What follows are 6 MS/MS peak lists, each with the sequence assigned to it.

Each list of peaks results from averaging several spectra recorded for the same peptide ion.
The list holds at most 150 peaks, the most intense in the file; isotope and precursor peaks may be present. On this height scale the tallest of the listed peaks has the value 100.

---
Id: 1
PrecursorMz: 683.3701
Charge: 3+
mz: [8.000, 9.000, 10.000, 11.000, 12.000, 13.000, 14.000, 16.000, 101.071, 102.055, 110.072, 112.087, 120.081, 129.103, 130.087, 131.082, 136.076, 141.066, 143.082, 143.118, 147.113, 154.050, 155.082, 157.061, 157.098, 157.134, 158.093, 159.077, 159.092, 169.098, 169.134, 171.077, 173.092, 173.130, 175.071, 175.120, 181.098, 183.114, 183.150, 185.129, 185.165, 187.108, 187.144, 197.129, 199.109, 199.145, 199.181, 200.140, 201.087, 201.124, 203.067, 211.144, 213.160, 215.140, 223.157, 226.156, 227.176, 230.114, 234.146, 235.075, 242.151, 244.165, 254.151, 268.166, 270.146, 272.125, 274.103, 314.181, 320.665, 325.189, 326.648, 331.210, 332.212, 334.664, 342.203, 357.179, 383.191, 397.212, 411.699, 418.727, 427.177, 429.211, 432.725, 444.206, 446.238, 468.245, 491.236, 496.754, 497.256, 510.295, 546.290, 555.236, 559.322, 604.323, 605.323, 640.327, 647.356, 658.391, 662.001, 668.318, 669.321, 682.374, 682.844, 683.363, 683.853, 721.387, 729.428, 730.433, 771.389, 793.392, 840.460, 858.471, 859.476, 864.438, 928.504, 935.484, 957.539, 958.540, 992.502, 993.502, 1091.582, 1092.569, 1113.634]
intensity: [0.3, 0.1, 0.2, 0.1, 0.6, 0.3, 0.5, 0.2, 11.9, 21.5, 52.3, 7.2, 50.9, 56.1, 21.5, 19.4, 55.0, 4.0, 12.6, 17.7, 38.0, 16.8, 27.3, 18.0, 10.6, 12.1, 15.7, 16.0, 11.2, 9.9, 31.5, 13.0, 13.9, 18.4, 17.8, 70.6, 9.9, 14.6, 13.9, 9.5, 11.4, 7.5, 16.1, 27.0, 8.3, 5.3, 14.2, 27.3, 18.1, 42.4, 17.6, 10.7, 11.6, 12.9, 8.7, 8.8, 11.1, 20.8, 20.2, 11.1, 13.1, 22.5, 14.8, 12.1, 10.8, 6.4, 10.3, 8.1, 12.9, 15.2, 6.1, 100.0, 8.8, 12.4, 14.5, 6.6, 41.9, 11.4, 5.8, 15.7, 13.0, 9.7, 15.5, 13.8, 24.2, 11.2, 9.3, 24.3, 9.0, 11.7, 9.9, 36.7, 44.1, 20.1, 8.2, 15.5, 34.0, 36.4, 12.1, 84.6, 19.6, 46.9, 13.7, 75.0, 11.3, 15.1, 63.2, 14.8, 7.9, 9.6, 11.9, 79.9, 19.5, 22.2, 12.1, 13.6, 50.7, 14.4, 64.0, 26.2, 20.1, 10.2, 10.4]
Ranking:
- AM(ox)AHQLPVAGVVEAVIDGVR (confidence 99%)
Explained intensity: 61%
Protein match: Adenosine deaminase (add, P22333)
Taxon: Escherichia coli
Peak identities: imm(Q) = 101.07, imm(E) = 102.06, imm(H) = 110.07, imm(R-NH3) = 112.09, int GV-CO = 129.10, b2-CH4SO = 155.08, int GV = 157.10, y1-NH3 = 158.09, int PV-CO = 169.13, int EA-CO = 173.09, y1 = 175.12, int LP-CO = 183.15, int VI-CO = 185.17, int PV = 197.13, int VV = 199.15, int EA = 201.09, int LP = 211.14, int VI = 213.16, int QL = 242.15, int PVA = 268.17, int DGV = 272.13, y3-NH3 = 314.18, int PVAG = 325.19, y3 = 331.21, y3 isotope = 332.21, b6 2+ = 334.66, b7 2+ = 383.19, b4 = 427.18, y4-NH3 = 429.21, b8 2+ = 432.73, y4 = 446.24, b9 2+ = 468.25, b5-CH4SO = 491.24, b10 2+ = 496.75, b10 2+ isotope = 497.26, b11 2+ = 546.29, b5 = 555.24, y5 = 559.32, b6-CH4SO = 604.32, b6-CH4SO isotope = 605.32, a6 = 640.33, y6 = 658.39, b6 = 668.32, b6 isotope = 669.32, precursor 3+ = 683.36, y7 = 729.43, y7 isotope = 730.43, y8-H2O = 840.46, y8 = 858.47, y8 isotope = 859.48, b8 = 864.44, b10-CH4SO = 928.50, b9 = 935.48, y9 = 957.54, y9 isotope = 958.54, b10 = 992.50, b10 isotope = 993.50, y11 = 1113.63

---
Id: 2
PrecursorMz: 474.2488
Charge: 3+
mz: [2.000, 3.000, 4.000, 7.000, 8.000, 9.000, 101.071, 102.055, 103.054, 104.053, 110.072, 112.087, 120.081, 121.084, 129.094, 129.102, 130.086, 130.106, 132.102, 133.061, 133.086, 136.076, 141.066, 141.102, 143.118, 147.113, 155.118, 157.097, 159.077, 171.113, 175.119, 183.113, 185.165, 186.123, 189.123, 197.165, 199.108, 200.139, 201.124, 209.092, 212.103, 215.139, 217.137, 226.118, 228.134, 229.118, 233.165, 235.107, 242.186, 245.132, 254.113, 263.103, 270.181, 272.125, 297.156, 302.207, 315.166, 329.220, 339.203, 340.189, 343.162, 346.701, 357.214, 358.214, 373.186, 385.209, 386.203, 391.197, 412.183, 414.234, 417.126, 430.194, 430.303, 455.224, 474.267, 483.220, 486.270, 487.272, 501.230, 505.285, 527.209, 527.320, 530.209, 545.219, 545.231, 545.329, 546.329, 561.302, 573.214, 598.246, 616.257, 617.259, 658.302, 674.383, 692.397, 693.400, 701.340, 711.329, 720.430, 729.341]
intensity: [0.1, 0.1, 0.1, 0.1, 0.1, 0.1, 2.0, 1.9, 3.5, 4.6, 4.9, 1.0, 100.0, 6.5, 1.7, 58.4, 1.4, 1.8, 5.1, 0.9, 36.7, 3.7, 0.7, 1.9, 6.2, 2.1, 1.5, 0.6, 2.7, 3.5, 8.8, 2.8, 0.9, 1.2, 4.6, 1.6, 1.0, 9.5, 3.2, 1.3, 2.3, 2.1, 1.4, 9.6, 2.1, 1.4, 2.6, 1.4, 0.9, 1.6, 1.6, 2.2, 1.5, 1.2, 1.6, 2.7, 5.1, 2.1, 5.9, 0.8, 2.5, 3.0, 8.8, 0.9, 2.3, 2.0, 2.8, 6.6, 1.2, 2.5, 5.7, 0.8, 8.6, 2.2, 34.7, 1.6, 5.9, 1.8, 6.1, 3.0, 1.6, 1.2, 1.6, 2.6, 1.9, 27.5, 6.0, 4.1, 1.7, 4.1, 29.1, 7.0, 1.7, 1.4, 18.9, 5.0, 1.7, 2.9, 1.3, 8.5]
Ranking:
- AKDADDLFDKLGI (confidence 99%)
Explained intensity: 54%
Protein match: Antitoxin DinJ (dinJ, Q47150)
Taxon: Escherichia coli
Peak identities: imm(F) = 120.08, imm(F) isotope = 121.08, y1 = 132.10, y2-H2O = 171.11, b2-NH3 = 183.11, y2 = 189.12, b2 = 200.14, int DL-CO = 201.12, int DL = 229.12, int FD-CO = 235.11, int KL = 242.19, int FD = 263.10, b3-H2O = 297.16, y3 = 302.21, b3 = 315.17, y6 2+ = 346.70, int DKL = 357.21, a4 = 358.21, b4 = 386.20, int FDK = 391.20, int DKLG = 414.23, int DADD = 417.13, b8-NH3 2+ = 430.19, y4 = 430.30, b5-H2O = 483.22, b5 = 501.23, y5-H2O = 527.32, y5 = 545.33, y5 isotope = 546.33, b6-H2O = 598.25, b6 = 616.26, b6 isotope = 617.26, y6-H2O = 674.38, y6 = 692.40, y6 isotope = 693.40, a7 = 701.34, b7-H2O = 711.33, b7 = 729.34

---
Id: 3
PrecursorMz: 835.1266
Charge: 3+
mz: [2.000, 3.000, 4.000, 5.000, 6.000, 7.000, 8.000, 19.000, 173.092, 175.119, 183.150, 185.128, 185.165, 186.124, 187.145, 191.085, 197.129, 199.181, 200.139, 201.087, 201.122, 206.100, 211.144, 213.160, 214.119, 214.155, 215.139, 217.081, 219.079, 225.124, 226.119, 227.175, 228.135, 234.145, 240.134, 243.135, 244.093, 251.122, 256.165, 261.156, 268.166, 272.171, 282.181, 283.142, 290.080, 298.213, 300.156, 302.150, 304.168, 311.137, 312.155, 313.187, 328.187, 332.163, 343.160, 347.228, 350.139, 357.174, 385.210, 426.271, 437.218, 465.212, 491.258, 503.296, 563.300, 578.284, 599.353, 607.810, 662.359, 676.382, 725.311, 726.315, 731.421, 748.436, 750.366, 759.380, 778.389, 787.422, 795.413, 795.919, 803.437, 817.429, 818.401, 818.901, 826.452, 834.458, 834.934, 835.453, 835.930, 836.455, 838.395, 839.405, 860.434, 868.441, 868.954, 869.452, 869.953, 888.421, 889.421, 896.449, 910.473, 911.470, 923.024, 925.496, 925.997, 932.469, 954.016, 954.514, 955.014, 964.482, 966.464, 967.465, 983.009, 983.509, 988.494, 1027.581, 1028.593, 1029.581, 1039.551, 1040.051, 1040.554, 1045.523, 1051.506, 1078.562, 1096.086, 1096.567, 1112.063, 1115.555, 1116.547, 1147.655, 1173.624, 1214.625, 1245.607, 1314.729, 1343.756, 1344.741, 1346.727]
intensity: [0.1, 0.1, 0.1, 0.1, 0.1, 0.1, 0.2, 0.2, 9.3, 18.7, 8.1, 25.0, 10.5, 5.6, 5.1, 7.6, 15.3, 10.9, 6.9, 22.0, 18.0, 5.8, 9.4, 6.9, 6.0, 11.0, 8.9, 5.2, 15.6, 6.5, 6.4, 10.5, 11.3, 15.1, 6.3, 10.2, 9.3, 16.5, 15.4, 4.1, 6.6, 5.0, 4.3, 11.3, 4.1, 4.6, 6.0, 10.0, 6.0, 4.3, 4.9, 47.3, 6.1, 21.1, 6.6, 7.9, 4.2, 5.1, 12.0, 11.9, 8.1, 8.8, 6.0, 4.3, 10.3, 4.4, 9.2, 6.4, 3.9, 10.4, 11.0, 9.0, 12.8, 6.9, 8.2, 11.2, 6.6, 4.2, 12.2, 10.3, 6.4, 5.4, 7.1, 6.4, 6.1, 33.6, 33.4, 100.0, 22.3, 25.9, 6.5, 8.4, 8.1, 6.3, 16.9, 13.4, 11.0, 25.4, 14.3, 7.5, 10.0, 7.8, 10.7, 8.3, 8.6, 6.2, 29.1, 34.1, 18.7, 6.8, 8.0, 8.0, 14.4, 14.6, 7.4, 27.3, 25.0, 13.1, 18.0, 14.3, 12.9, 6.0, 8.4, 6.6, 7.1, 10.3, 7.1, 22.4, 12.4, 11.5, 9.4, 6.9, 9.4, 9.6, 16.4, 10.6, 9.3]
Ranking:
- ALQILDLFNEQATELKITDISK (confidence 99%)
Explained intensity: 21%
Protein match: HTH-type transcriptional regulator XynR (xynR, P77300)
Taxon: Escherichia coli
Peak identities: b2 = 185.13, y2 = 234.15, b3 = 313.19, y3 = 347.23, b4 = 426.27, y5 = 563.30, y6 = 676.38, y14 2+ = 795.41, y14 2+ isotope = 795.92, y15-NH3 2+ = 860.43, y15 2+ = 868.95, y15 2+ isotope = 869.45, y15 2+ 2nd isotope = 869.95, y16 2+ = 925.50, y16 2+ isotope = 926.00, y17 2+ = 983.01, y17 2+ isotope = 983.51, y9-NH3 = 1029.58, y18 2+ = 1039.55, y18 2+ isotope = 1040.05, y18 2+ 2nd isotope = 1040.55, y19 2+ = 1096.09, y10 = 1147.66

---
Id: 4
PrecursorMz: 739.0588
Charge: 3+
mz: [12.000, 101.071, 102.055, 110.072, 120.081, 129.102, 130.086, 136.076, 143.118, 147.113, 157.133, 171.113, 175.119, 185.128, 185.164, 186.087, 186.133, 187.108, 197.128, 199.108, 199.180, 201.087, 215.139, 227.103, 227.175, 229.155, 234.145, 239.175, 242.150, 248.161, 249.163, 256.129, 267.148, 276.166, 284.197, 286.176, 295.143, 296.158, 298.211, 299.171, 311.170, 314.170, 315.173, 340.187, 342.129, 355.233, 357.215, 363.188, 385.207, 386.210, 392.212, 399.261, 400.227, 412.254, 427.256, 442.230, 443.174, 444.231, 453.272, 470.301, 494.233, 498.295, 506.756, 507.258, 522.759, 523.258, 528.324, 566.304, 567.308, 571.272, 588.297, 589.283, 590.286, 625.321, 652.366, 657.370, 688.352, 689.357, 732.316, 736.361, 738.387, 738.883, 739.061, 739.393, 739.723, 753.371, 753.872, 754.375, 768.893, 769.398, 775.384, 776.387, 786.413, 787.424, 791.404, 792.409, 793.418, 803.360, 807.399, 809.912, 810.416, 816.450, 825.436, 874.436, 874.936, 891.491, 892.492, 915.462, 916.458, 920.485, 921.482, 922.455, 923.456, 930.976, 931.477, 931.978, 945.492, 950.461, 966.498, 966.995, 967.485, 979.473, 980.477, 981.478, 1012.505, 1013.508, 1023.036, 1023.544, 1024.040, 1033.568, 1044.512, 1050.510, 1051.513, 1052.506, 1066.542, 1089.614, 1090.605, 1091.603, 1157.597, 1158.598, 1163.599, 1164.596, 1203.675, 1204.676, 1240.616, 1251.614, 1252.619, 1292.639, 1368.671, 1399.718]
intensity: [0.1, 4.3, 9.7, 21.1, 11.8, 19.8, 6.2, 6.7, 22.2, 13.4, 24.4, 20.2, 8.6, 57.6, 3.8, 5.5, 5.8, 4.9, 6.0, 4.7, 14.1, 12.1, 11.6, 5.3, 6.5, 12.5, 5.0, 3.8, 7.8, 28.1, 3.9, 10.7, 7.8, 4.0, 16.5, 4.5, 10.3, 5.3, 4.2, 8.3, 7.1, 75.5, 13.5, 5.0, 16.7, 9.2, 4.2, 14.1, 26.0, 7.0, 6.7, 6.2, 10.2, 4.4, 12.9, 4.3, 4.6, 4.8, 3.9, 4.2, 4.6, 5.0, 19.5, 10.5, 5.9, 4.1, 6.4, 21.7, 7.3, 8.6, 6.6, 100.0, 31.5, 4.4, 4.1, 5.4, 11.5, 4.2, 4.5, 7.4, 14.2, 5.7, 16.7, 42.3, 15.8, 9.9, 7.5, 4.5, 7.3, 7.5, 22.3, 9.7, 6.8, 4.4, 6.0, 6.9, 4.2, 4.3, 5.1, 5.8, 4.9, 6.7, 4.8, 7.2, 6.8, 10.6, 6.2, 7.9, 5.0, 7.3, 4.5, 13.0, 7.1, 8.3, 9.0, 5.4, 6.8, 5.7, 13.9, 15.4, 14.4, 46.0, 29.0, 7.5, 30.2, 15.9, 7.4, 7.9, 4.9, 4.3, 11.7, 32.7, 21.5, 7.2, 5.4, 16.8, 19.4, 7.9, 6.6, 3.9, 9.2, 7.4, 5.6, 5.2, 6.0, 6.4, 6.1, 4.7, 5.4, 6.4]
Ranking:
- AGTRFPDGLELIEHIPQGHK (confidence 90%)
Explained intensity: 19%
Protein match: Galactarate dehydratase (L-threo-forming) (garD, P39829)
Taxon: Escherichia coli
Peak identities: a2 = 101.07, imm(E) = 102.06, imm(H) = 110.07, imm(F) = 120.08, y1-H2O = 129.10, y1-NH3 = 130.09, y1 = 147.11, b5 2+ = 267.15, b10 2+ = 522.76, b10 2+ isotope = 523.26, y5 = 566.30, y5 isotope = 567.31, precursor 3+ = 739.06, precursor 3+ isotope = 739.39, precursor 3+ 2nd isotope = 739.72, b14 2+ = 768.89, b14 2+ isotope = 769.40, y7 = 816.45, b15 2+ = 825.44, b9 = 915.46, b9 isotope = 916.46, y8 = 945.49, b18 2+ = 966.50, b18 2+ isotope = 967.00, b18 2+ 2nd isotope = 967.49, b10 = 1044.51, b11 = 1157.60, b11 isotope = 1158.60, b13 = 1399.72

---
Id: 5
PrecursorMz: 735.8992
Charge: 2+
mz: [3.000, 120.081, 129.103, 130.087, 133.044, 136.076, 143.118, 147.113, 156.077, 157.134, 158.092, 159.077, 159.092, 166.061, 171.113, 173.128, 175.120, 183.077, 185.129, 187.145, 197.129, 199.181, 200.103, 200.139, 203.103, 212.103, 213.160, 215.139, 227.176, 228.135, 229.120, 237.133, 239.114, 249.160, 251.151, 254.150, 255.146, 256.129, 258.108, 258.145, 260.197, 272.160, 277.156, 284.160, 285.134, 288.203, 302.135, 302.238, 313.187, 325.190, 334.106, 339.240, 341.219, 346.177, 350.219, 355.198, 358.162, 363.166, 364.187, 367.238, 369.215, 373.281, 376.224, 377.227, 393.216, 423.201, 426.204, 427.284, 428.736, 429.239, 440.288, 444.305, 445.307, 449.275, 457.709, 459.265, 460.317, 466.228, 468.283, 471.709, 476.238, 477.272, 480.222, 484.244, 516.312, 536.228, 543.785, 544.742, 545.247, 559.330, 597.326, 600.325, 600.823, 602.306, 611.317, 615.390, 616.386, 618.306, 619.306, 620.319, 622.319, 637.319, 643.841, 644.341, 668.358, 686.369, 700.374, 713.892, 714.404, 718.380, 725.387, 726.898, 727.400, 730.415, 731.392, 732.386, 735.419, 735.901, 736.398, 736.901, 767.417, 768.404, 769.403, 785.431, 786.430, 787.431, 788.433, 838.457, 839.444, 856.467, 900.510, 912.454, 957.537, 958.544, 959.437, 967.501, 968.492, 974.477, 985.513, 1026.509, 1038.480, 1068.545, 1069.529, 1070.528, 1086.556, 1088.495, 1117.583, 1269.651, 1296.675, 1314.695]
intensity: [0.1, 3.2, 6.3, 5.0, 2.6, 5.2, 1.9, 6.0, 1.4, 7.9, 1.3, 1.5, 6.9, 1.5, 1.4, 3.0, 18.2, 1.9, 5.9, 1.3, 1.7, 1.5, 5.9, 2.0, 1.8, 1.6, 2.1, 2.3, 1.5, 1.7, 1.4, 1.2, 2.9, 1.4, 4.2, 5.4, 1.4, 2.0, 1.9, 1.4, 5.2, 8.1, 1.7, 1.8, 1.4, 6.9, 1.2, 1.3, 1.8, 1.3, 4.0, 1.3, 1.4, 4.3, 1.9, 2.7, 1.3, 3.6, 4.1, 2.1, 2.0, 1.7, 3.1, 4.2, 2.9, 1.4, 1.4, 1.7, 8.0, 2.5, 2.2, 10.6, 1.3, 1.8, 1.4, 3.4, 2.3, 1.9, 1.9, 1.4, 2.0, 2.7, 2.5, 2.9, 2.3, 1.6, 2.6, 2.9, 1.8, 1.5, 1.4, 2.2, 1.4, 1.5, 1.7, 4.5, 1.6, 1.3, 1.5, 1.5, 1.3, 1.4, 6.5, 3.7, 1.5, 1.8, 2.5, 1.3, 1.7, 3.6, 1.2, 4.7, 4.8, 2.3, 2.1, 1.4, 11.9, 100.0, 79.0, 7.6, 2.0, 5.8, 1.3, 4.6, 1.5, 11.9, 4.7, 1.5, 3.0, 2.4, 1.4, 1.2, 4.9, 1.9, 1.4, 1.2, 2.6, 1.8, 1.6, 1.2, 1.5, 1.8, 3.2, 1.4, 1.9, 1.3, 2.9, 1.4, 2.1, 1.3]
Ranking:
- ALSLTEAPEDLRR (confidence 99%)
Explained intensity: 59%
Peak identities: a2 = 157.13, y1-NH3 = 158.09, y1 = 175.12, b2 = 185.13, int LT-CO = 187.15, int LT-H2O = 197.13, int LT = 215.14, int DL = 229.12, b3-H2O = 254.15, b3 = 272.16, int TEA = 302.14, int EDL = 358.16, b4-H2O = 367.24, y6 2+ = 393.22, y3-NH3 = 427.28, y7 2+ = 428.74, y7 2+ isotope = 429.24, y3 = 444.31, y3 isotope = 445.31, b5-H2O = 468.28, y8-H2O 2+ = 484.24, y9 2+ = 543.79, y4 = 559.33, b6-H2O = 597.33, y10 2+ = 600.33, y10 2+ isotope = 600.82, int PEDLR = 611.32, y11 2+ = 643.84, y11 2+ isotope = 644.34, b7-H2O = 668.36, b7 = 686.37, y12 2+ = 700.37, precursor-H2O 2+ = 726.90, precursor-NH3 2+ = 727.40, precursor 2+ = 735.90, precursor 2+ isotope = 736.40, precursor 2+ 2nd isotope = 736.90, y6-H2O = 767.42, y6-NH3 = 768.40, y6-NH3 isotope = 769.40, y6 = 785.43, y6 isotope = 786.43, y7-H2O = 838.46, y7-NH3 = 839.44, y7 = 856.47, b9 = 912.45, y8-H2O = 967.50, y8-NH3 = 968.49, y8 = 985.51, y9-H2O = 1068.55, y9-NH3 = 1069.53, y9-NH3 isotope = 1070.53, y9 = 1086.56, y11-NH3 = 1269.65, b12 = 1296.68

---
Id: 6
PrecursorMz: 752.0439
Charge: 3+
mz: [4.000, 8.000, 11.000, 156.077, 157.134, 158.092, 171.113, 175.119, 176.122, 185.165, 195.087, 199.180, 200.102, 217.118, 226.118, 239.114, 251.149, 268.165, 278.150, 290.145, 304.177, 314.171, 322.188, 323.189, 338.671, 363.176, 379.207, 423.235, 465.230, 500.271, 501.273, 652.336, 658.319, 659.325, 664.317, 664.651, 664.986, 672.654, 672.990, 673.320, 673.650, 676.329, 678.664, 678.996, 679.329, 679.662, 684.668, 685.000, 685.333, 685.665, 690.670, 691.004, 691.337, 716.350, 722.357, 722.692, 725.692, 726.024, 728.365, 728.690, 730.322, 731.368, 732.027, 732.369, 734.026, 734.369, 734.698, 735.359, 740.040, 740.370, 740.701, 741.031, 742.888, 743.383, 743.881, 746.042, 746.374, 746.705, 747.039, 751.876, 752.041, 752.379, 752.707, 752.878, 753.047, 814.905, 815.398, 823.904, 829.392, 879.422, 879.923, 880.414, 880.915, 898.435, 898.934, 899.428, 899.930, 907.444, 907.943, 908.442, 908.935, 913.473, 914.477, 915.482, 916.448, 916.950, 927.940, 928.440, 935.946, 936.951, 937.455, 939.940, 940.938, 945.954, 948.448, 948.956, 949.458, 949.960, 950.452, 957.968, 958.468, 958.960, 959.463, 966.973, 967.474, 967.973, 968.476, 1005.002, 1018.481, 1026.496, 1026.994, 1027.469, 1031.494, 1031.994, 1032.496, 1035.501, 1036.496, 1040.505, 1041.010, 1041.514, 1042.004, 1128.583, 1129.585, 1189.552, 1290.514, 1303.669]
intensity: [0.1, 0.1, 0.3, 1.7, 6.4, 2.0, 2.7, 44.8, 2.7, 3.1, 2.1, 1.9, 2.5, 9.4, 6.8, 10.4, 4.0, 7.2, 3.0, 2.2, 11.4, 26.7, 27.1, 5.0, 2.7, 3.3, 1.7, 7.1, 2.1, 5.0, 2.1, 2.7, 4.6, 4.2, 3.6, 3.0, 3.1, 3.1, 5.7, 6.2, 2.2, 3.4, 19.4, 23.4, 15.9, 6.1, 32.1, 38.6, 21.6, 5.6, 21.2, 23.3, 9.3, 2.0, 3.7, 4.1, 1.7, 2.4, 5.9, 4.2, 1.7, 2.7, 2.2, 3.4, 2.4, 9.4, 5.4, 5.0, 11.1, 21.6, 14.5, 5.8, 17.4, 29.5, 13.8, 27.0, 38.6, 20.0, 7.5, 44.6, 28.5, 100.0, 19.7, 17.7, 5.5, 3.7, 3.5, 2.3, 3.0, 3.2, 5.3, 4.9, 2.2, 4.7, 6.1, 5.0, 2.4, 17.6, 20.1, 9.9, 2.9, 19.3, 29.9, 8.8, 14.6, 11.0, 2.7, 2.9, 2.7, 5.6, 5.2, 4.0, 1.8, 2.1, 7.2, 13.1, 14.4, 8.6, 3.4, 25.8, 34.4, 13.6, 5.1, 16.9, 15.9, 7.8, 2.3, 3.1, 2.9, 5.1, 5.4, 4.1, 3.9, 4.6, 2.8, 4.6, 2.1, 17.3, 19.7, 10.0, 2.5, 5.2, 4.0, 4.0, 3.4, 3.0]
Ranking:
- ALHTGQSLEQIERDTERDR (confidence 99%)
Explained intensity: 43%
Protein match: ATP-dependent Clp protease proteolytic subunit (clpP, P0A6G7)
Taxon: Escherichia coli
Peak identities: a2 = 157.13, y1-NH3 = 158.09, y1 = 175.12, y1 isotope = 176.12, int HT = 239.11, int LH = 251.15, y2 = 290.15, b3-H2O = 304.18, b3 = 322.19, b3 isotope = 323.19, y5 2+ = 338.67, b4 = 423.24, y7-H2O 2+ = 465.23, y5-H2O = 658.32, y5 = 676.33, y17 3+ = 690.67, y17 3+ isotope = 691.00, y17 3+ 2nd isotope = 691.34, y18 3+ = 728.37, y18 3+ isotope = 728.69, precursor-H2O 3+ = 746.04, precursor-H2O 3+ isotope = 746.37, precursor-H2O 3+ 2nd isotope = 746.71, precursor-H2O 3+ 3rd isotope = 747.04, precursor 3+ = 752.04, y13-H2O 2+ = 814.91, y13-H2O 2+ isotope = 815.40, y13 2+ = 823.90, y14-NH3 2+ = 879.42, y14-NH3 2+ isotope = 879.92, y14-NH3 2+ 2nd isotope = 880.41, y14-NH3 2+ 3rd isotope = 880.92, y15-H2O 2+ = 907.44, y15-H2O 2+ isotope = 907.94, y15-H2O 2+ 2nd isotope = 908.44, y15-H2O 2+ 3rd isotope = 908.94, y15 2+ = 916.45, y15 2+ isotope = 916.95, y16-H2O 2+ = 957.97, y16-NH3 2+ = 958.47, y16-NH3 2+ isotope = 958.96, y16-NH3 2+ 2nd isotope = 959.46, y16 2+ = 966.97, y16 2+ isotope = 967.47, y16 2+ 2nd isotope = 967.97, y16 2+ 3rd isotope = 968.48, y17-H2O 2+ = 1026.50, y17-H2O 2+ isotope = 1026.99, b18-H2O 2+ = 1031.49, b18-H2O 2+ isotope = 1031.99, b18-H2O 2+ 2nd isotope = 1032.50, y17 2+ = 1035.50, b18 2+ = 1040.51, b18 2+ isotope = 1041.01, b18 2+ 2nd isotope = 1041.51, b18 2+ 3rd isotope = 1042.00

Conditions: In terms of species, the sample is from Escherichia coli. Note that fragmentation was by HCD.